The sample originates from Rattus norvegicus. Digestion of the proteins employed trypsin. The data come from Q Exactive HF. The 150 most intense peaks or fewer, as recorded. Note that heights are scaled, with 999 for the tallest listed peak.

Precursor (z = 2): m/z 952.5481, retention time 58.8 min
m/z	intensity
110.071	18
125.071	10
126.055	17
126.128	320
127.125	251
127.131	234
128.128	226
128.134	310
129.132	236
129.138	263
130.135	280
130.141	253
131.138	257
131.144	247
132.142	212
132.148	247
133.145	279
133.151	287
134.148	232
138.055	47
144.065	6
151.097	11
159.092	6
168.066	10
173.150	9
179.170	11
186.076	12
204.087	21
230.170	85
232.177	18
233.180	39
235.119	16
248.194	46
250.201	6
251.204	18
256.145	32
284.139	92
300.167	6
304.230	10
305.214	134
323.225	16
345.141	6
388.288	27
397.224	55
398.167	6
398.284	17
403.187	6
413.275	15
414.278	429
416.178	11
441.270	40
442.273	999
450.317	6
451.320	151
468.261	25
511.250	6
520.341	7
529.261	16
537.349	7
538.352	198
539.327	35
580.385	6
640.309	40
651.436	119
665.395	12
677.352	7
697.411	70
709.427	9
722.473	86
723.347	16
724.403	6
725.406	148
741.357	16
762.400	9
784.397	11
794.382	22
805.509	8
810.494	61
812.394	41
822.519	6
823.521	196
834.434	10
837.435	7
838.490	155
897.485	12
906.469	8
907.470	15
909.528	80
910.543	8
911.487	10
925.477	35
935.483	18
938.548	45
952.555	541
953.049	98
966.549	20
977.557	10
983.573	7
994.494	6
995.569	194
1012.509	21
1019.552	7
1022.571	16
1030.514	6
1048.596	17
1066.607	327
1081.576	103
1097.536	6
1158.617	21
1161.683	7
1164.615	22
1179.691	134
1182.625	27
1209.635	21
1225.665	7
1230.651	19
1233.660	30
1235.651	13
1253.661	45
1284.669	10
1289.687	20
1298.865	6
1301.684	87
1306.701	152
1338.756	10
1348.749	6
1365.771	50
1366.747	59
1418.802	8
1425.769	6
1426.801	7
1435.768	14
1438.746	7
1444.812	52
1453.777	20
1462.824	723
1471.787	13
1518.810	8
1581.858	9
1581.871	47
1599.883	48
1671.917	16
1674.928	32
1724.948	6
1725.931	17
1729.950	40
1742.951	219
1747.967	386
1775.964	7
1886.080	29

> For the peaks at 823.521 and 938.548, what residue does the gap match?
The gap amounts to 115.027; the matching residue is aspartate (D) at residue mass 115.027.

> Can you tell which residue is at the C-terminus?
Lysine (K).

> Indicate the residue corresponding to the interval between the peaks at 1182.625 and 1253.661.
A residue mass of 71.037, that of alanine (A), matches the observed gap of 71.036.

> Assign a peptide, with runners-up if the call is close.
(tmtpro)-HPWIAGDTALSK(tmtpro)
Estimated confidence: secure, 99%

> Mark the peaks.
110.071	immonium H
126.128	reporter ion
127.125	reporter ion
127.131	reporter ion
128.128	reporter ion
128.134	reporter ion
129.132	reporter ion
129.138	reporter ion
130.135	reporter ion
130.141	reporter ion
131.138	reporter ion
131.144	reporter ion
132.142	reporter ion
132.148	reporter ion
133.145	reporter ion
133.151	reporter ion
134.148	reporter ion
159.092	immonium W
256.145	int PW-CO
284.139	int PW
305.214	whole tag
345.141	int AGDT
397.224	int PWI
414.278	a1
442.273	b1
451.320	y1
468.261	int PWIA
520.341	y2-H2O
538.352	y2
539.327	b2
640.309	int PWIAGD
651.436	y3
697.411	a3
722.473	y4
725.406	b3
805.509	y5-H2O
810.494	a4
823.521	y5
838.490	b4
909.528	b5
938.548	y6
966.549	b6
977.557	y7-H2O
995.569	y7
1048.596	y8-H2O
1066.607	y8
1081.576	b7
1161.683	y9-H2O
1164.615	b8-H2O
1179.691	y9
1182.625	b8
1225.665	a9
1235.651	b9-H2O
1253.661	b9
1338.756	a10
1365.771	y10
1366.747	b10
1435.768	b11-H2O
1444.812	y11-H2O
1453.777	b11
1462.824	y11

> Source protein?
calcium/calmodulin-dependent protein kinase (Camk1d, A6JLY7), residues 276 to 287.

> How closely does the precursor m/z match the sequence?
A theoretical m/z of 952.5479 puts the error at +0.2 ppm.

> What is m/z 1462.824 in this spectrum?
Identity of m/z 1462.824: y11 - the last 11 residues (PWIAGDTALSK), charge 1+.